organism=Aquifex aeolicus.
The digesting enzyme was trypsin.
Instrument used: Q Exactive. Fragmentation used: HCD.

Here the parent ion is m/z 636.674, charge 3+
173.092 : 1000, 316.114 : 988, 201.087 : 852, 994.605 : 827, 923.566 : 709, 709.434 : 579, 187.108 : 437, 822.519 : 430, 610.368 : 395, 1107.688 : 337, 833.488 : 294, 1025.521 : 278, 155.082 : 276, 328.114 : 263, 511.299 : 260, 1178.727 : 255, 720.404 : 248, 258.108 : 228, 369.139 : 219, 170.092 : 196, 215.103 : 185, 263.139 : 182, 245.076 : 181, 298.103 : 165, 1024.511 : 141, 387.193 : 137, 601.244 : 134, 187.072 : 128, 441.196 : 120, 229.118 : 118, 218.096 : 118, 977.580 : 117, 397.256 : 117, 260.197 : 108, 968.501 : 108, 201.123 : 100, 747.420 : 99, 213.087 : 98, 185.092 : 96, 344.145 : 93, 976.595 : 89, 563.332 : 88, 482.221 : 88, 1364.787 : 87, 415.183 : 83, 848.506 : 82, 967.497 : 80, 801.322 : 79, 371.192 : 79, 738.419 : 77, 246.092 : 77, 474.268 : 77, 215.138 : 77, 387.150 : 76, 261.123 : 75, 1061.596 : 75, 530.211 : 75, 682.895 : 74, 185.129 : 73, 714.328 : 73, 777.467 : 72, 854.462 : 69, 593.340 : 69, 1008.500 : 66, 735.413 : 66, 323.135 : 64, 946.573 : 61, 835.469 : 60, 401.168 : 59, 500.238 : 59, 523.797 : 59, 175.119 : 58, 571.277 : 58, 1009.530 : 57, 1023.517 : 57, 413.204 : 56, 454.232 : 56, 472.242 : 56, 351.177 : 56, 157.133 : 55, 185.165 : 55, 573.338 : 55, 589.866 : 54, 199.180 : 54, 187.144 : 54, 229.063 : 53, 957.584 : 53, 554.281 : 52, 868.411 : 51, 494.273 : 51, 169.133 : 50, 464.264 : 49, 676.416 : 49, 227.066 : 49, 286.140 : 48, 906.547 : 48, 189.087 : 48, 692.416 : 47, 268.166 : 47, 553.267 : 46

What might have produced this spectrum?
AEDVEGEALATLVVNHIK
Reliability: 0.99

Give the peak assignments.
260.20 = y2, 397.26 = y3, 511.30 = y4, 610.37 = y5, 709.43 = y6, 822.52 = y7, 923.57 = y8, 994.61 = y9, 1107.69 = y10, 1178.73 = y11, 589.87 = y11++, 1364.79 = y13, 682.90 = y13++, 747.42 = y14++, 854.46 = y16++, 201.09 = b2, 316.11 = b3, 415.18 = b4, 601.24 = b6, 801.32 = b8, 494.27 = y4-NH3, 593.34 = y5-NH3, 906.55 = y8-NH3, 976.60 = y9-H2O, 977.58 = y9-NH3, 738.42 = y14-H2O++, 298.10 = b3-H2O, 173.09 = a2, 157.13 = AL-CO internal, 185.13 = AL internal, 187.07 = EG internal, 187.11 = DV-CO internal, 187.14 = TL-CO internal, 201.12 = VE-CO internal, 215.10 = DV internal, 215.14 = TL internal, 227.07 = ED-H2O internal, 229.12 = VE internal, 245.08 = ED internal, 258.11 = GEA internal, 286.14 = VEG internal, 344.15 = EDV internal, 351.18 = VNH internal, 371.19 = GEAL internal, 387.15 = EGEA internal, 401.17 = DVEG internal, 464.26 = VNHI internal